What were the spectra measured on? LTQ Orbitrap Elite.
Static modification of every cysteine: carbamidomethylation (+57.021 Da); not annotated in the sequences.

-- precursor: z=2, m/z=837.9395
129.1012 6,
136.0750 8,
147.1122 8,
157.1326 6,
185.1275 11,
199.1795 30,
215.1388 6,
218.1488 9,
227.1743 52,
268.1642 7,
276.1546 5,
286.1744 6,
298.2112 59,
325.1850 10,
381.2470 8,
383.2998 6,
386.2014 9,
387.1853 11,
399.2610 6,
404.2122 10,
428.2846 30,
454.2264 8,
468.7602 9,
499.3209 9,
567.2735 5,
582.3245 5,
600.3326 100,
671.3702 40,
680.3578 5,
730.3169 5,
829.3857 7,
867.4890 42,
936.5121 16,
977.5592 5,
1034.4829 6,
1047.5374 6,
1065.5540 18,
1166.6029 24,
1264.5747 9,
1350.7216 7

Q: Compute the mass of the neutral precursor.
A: A neutral mass of 1673.864 Da follows from (m/z − 1.00728) × 2.

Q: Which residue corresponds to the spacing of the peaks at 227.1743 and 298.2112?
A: The match is alanine (A): gap 71.0369, residue mass 71.0371.

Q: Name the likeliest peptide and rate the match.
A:
* LLALTES(ph)PVAPVQEK: 99%

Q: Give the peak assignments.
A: [(147.11, "y1"), (276.15, "y2"), (404.21, "y3"), (600.33, "y5"), (671.37, "y6"), (867.49, "y8"), (1034.48, "y9"), (1264.57, "y11"), (227.17, "b2"), (298.21, "b3"), (129.10, "y1-H2O"), (386.20, "y3-H2O"), (387.19, "y3-NH3"), (582.32, "y5-H2O"), (936.51, "y9-H3PO4"), (468.76, "y9-H3PO4^2"), (1065.55, "y10-H3PO4"), (1166.60, "y11-H3PO4"), (1350.72, "y13-H3PO4"), (977.56, "b10-H3PO4"), (199.18, "a2"), (157.13, "internal LA-CO"), (185.13, "internal LA"), (215.14, "internal LT"), (268.16, "internal PVA"), (286.17, "internal ALT"), (325.19, "internal PVQ"), (399.26, "internal LALT"), (454.23, "internal PVQE")]